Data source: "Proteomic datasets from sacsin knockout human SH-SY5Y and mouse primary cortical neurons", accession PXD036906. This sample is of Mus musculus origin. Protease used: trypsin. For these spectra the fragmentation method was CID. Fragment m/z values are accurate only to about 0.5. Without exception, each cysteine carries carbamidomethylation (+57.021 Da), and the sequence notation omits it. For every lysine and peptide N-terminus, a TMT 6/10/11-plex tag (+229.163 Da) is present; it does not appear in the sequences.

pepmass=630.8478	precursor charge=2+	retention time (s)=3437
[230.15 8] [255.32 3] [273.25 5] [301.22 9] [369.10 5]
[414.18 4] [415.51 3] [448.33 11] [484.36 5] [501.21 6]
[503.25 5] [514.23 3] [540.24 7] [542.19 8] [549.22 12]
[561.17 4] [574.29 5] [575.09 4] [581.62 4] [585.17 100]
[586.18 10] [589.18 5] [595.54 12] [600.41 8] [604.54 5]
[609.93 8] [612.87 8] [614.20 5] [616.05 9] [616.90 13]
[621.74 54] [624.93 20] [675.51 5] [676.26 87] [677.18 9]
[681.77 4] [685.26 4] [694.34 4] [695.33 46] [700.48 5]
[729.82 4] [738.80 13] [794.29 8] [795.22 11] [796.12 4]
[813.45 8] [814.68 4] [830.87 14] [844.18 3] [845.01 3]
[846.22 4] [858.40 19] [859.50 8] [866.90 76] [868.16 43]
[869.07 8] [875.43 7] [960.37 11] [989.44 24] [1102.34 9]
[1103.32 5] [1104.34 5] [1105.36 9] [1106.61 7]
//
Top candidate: AFLDAQNPR
Estimated confidence: firm
Lower-ranked matches: -
Mods: only the fixed ones; Monoisotopic mass: 1259.6825 Da; Error: -1.2 ppm; Bonds covered: 7 of 8; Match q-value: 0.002; Protein's organism: Mus musculus; Precursor neutral mass: 1259.681 Da; Residues the ladder does not order: P8-R9
What each peak is:
- a1, 273.25
- b1, 301.22
- y3-NH3, 369.10
- b2, 448.33
- y4, 514.23
- b3, 561.17
- y5, 585.17
- y5 isotope, 586.18
- prec-H2O++, 621.74
- b4, 676.26
- b4 isotope, 677.18
- y7, 813.45
- b6-NH3, 858.40
- b6-NH3 isotope, 859.50
- b6, 875.43
- y8, 960.37
- b7, 989.44